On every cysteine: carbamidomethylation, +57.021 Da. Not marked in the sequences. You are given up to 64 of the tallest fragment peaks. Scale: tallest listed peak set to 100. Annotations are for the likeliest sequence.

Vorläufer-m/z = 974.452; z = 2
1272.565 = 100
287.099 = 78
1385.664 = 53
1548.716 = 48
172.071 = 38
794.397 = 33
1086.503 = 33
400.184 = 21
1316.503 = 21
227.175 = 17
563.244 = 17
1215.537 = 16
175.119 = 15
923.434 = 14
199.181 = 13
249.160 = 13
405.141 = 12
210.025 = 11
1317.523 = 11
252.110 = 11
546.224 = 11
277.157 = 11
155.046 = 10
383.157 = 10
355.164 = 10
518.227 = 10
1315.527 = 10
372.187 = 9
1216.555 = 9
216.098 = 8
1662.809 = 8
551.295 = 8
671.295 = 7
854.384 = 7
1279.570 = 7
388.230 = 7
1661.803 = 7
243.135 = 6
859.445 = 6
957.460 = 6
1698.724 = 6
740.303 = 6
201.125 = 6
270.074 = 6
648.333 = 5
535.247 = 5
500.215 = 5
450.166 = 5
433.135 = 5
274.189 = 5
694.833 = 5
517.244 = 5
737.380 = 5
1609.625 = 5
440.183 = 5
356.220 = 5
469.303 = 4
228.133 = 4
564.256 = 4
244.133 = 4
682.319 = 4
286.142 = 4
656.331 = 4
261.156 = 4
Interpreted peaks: 175.119 is y1 +R | 274.189 is y2 +V | 388.230 is y3 +N | 551.295 is y4 +Y | 737.380 is y5 +W | 794.397 is y6 +G | 923.434 is y7 +E | 1086.503 is y8 +Y | 1215.537 is y9 +E | 1272.565 is y10 +G | 1385.664 is y11 +L | 1548.716 is y12 +Y | 1661.803 is y13 +I | 172.071 is b2 +NG | 287.099 is b3 +D | 400.184 is b4 +I | 563.244 is b5 +Y | 535.247 is y8-17^2 | 155.046 is b2-17 | 270.074 is b3-17 | 383.157 is b4-17 | 546.224 is b5-17 | 372.187 is a4 | 249.160 is IY-28 internal | 277.157 is IY internal | 286.142 is GDI internal | 1662.809 is y13+i
Peptide: NGDIYLGEYEGWYNVR
Confidence in the match: high, 99%
Calculated monoisotopic mass: 1946.8799 Da | Intensity explained: 68% | Bond coverage: 14 of 15 | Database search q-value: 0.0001 | Order not shown by the fragments: N1-G2

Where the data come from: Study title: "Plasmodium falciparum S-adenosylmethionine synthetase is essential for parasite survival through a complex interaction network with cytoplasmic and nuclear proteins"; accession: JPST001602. Proteolysis: trypsin. These are HCD spectra.